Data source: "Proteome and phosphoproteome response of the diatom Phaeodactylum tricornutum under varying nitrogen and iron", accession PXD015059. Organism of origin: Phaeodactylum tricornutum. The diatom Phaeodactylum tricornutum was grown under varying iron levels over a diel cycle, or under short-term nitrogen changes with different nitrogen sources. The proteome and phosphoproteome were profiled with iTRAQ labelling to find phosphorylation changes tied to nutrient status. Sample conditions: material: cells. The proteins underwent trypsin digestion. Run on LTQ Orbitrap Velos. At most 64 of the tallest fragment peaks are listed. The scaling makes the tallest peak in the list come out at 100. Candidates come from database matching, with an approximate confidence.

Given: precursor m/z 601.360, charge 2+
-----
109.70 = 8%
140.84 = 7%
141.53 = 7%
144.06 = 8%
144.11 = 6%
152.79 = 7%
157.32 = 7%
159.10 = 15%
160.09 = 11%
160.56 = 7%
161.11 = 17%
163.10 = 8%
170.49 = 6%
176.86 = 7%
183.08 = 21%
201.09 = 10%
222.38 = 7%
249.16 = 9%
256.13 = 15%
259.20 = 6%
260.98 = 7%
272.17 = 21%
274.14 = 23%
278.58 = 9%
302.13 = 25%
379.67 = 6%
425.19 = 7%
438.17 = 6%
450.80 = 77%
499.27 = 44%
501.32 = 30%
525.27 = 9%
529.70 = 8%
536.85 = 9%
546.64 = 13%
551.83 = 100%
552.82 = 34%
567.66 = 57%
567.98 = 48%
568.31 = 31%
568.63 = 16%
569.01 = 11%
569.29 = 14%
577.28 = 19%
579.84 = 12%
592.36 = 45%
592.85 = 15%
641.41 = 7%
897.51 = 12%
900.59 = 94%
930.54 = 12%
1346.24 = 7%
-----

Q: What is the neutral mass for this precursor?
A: Take the m/z, subtract 1.00728, multiply what remains by 2, and you get 1200.705 Da.

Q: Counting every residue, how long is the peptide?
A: 8 residues.

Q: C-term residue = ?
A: Arginine, i.e. R.

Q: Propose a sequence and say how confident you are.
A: (+42.01)-SATPVK(+304.21)PR
Probability correct: 90%
Other candidates: none

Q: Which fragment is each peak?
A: 272.17: y2 | 900.59: y5 | 450.80: y5++ | 501.32: y6++ | 201.09: b2 | 302.13: b3 | 183.08: b2-H2O | 274.14: a3 | 592.36: precursor-H2O++ | 592.85: precursor-NH3++

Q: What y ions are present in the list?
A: y2, y5 and y6.

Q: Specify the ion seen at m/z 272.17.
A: m/z 272.17 is y2: the last 2 residues (PR), charge 1+.

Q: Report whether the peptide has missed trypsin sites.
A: Zero.

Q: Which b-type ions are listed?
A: b2 and b3.